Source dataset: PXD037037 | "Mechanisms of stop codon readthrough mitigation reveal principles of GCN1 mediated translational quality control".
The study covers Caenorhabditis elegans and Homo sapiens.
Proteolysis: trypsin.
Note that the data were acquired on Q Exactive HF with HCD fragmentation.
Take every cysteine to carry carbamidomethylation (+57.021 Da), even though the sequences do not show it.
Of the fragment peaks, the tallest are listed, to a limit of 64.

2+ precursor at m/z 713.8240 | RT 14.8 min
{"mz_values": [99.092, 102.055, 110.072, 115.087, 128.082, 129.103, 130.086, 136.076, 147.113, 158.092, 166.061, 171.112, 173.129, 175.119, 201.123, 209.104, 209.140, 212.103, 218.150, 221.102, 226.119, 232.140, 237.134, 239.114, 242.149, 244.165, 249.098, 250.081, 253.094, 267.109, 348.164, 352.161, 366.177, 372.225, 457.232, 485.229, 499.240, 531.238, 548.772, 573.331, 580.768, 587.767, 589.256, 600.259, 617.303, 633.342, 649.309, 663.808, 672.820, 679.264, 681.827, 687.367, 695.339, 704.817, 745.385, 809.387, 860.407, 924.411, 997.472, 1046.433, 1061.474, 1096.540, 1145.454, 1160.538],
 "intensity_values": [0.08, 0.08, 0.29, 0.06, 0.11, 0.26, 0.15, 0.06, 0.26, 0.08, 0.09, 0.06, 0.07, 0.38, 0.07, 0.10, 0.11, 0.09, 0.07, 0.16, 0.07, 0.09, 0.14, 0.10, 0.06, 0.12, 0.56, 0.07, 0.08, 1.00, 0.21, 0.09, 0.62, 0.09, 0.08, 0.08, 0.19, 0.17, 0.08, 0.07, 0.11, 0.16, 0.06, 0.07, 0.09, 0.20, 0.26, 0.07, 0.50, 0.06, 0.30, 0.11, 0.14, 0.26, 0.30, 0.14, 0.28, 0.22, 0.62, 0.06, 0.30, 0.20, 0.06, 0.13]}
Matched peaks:
175.119,y1
232.140,y2
809.387,y7
924.411,y8
1061.474,y9
531.238,y9^2
1160.538,y10
580.768,y10^2
649.309,y11^2
267.109,b2
366.177,b3
158.092,y1-NH3
745.385,y7-CH4SO
860.407,y8-CH4SO
997.472,y9-CH4SO
499.240,y9-CH4SO^2
1096.540,y10-CH4SO
548.772,y10-CH4SO^2
617.303,y11-CH4SO^2
249.098,b2-H2O
348.164,b3-H2O
485.229,b4-H2O
600.259,b5-H2O
589.256,b10-H2O^2
102.055,a1
239.114,a2
681.827,prec-CH4SO^2
704.817,prec-H2O^2
173.129,internal-VT-CO
201.123,internal-VT
209.140,internal-HV-CO
237.134,internal-HV
253.094,internal-HD
352.161,internal-VHD
110.072,H immonium
Sequence: EHVHDTEM[Oxidation]VTGR - confident, 99%
Monoisotopic mass: 1425.6307 Da
Matched intensity: 69%
Backbone bonds with an ion: 7 of 11
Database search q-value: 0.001
Source protein: RNA polymerase-associated protein LEO1 (leo-1, Q17431)
Observed mass: 1425.633 Da
Order not shown by the fragments: T6-T10